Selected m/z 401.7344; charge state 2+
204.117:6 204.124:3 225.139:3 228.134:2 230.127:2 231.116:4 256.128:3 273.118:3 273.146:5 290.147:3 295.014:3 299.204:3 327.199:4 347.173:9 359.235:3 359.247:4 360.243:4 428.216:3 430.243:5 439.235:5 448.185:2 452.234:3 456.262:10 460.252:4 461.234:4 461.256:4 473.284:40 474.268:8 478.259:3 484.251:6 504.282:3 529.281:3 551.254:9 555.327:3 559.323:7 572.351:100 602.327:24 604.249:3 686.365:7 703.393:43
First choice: VMVNIAR
Confidence in the match: 98%
PTMs: none; Precursor error: +1.4 ppm; Cleavages seen: 4 of 6; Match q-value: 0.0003; Source protein: Large ribosomal subunit protein bL9 (rplI, Q57ER5); Neutral mass: 801.454 Da; Residues the ladder does not order: I5-R7
Marked peaks:
204.117 6 none
204.124 3 none
225.139 3 none
228.134 2 int NI
230.127 2 none
231.116 4 b2
256.128 3 none
273.118 3 none
273.146 5 none
290.147 3 none
295.014 3 none
299.204 3 none
327.199 4 none
347.173 9 none
359.235 3 y3
359.247 4 none
360.243 4 none
428.216 3 none
430.243 5 none
439.235 5 none
448.185 2 none
452.234 3 none
456.262 10 y4-17
460.252 4 none
461.234 4 none
461.256 4 none
473.284 40 y4
474.268 8 none
478.259 3 none
484.251 6 none
504.282 3 none
529.281 3 none
551.254 9 none
555.327 3 y5-17
559.323 7 none
572.351 100 y5
602.327 24 none
604.249 3 none
686.365 7 y6-17
703.393 43 y6

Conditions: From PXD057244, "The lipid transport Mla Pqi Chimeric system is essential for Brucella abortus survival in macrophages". Sample source (organism): Brucella abortus. Recorded for this sample: material: cell lysate; extract: Strep-tag affinity pull-down of MpcA (MagStrep XT beads). Peptides were produced with trypsin as the protease. Acquisition instrument: timsTOF Pro.